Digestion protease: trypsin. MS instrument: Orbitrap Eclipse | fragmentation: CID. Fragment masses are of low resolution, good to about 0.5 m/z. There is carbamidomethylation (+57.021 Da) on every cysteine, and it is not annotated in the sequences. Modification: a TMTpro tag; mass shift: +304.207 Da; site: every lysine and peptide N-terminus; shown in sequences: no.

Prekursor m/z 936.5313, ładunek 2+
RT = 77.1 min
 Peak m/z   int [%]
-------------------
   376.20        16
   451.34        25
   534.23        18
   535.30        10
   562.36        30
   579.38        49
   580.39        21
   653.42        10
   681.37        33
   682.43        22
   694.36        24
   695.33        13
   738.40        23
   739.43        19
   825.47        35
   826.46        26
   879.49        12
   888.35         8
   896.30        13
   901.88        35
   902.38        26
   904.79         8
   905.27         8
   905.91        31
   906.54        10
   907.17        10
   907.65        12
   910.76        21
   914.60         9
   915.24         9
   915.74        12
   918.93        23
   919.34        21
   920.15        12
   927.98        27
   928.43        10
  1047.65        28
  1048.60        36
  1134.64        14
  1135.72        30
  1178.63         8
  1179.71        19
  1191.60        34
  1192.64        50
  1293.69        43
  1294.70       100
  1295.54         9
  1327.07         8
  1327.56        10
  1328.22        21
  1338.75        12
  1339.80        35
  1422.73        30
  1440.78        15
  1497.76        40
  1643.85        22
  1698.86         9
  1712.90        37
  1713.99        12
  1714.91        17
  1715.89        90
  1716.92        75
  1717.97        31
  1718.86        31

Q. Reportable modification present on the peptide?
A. No, none to report.

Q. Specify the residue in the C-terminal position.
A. That is lysine (K).

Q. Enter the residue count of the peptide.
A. 12 amino acid residues.

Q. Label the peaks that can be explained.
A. y1 = 451.34; y2 = 579.38; y3 = 694.36; y4 = 825.47; y7 = 1134.64; y8 = 1191.60; y9 = 1338.75; b1 = 376.20; b3 = 534.23; b4 = 681.37; b5 = 738.40; b8 = 1047.65; b9 = 1178.63; b10 = 1293.69; y2-NH3 = 562.36; y10-NH3 = 1422.73; a4 = 653.42; a7 = 906.54; y2 isotope = 580.39; y3 isotope = 695.33

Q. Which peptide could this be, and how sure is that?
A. AGTFGPVIMDQK (99%)